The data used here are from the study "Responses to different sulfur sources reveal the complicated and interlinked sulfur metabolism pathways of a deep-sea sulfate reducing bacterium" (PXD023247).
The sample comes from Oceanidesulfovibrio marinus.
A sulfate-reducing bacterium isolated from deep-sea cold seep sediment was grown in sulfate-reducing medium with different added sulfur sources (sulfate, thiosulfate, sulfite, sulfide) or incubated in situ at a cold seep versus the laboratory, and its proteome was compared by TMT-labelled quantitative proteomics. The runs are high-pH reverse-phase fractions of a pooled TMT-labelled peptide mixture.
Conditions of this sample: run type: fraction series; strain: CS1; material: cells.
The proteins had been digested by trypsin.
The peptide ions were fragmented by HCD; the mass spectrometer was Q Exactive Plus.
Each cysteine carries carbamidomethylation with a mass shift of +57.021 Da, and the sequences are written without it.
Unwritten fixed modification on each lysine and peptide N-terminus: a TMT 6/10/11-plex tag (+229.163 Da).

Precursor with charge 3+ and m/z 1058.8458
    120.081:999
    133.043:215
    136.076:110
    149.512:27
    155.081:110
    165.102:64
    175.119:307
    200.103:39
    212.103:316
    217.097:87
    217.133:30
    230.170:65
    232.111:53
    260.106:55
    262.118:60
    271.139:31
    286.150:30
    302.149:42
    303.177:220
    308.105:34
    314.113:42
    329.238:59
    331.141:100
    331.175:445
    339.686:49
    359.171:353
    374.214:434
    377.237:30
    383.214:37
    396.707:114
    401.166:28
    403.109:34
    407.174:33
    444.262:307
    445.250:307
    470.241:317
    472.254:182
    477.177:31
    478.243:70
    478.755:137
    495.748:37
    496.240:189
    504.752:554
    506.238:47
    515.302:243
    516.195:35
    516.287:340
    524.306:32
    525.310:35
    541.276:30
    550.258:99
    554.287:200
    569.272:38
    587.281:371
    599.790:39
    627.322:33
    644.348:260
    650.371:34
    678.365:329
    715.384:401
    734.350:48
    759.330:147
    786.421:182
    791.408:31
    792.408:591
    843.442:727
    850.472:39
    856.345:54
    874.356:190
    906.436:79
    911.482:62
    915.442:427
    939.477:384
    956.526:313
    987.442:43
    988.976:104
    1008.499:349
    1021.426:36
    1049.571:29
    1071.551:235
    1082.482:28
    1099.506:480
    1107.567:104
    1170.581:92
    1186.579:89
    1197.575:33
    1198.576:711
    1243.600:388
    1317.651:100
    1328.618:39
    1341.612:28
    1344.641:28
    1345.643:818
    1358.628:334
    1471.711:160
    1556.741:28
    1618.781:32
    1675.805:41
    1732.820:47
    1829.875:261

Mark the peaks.
175.119  y1 +R
303.177  y2 +Q
374.214  y3 +A
445.250  y4 +A
516.287  y5 +A
644.348  y6 +Q
715.384  y7 +A
786.421  y8 +A
843.442  y9 +G
956.526  y10 +L
1071.551  y11 +D
1186.579  y12 +D
1243.600  y13 +G
1358.628  y14 +D
1471.711  y15 +L
1618.781  y16 +F
1675.805  y17 +G
1732.820  y18 +G
1829.875  y19 +P
915.442  y19++
988.976  y20++ +F
329.238  b1 +V
444.262  b2 +D
515.302  b3 +A
678.365  b4 +Y
792.408  b5 +N
939.477  b6 +F
1099.506  b7 +C
1198.576  b8 +V
1345.643  b9 +F
1556.741  b12 +PGG
286.150  y2-NH3
627.322  y6-NH3
1341.612  y14-NH3
906.436  y19-H2O++
1082.482  b7-NH3
1328.618  b9-NH3
650.371  a4
911.482  a6
1170.581  a8
1317.651  a9
155.081  int PG
200.103  int AQ
212.103  int PGG
232.111  int CV-CO
260.106  int CV
262.118  int NF
271.139  int AAQ
302.149  int FPG
308.105  int FC
359.171  int FPGG
401.166  int LDGD
403.109  int DGDD
407.174  int FCV
472.254  int PGGFL
587.281  int PGGFLD
120.081  imm(F)
133.043  imm(C(cam))
136.076  imm(Y)
230.170  whole tag

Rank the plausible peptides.
* VDAYNFCVFPGGFLDGDDLGAAQAAAQR, 99%

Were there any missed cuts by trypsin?
Zero missed sites.